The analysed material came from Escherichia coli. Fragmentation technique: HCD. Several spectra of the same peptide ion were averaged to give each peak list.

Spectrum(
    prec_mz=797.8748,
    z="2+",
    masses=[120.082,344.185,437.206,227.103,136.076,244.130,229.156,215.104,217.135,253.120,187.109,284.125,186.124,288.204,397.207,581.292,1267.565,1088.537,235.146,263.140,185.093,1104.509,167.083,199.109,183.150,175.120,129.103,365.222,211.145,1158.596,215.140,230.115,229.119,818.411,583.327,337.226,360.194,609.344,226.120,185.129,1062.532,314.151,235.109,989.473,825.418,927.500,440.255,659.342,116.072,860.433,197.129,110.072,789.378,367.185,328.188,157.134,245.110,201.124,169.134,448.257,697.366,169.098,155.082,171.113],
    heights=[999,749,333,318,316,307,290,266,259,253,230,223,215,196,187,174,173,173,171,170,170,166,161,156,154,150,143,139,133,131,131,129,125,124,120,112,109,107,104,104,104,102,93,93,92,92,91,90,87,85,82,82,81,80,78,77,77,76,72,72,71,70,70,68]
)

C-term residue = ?
Arginine (R)

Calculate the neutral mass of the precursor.
It comes to 1593.735 Da, via (m/z − 1.00728) × 2.

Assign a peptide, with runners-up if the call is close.
DVIYDEYFFDLR 0.99

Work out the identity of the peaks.
y1 +R 175.120, y2 +L 288.204, y5 +FFD 697.366, y6 +Y 860.433, y7 +E 989.473, y8 +D 1104.509, y9 +Y 1267.565, b2 +DV 215.104, b3 +I 328.188, a2 187.109, Imm-F 120.082, Imm-Y 136.076

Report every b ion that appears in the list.
b2 and b3.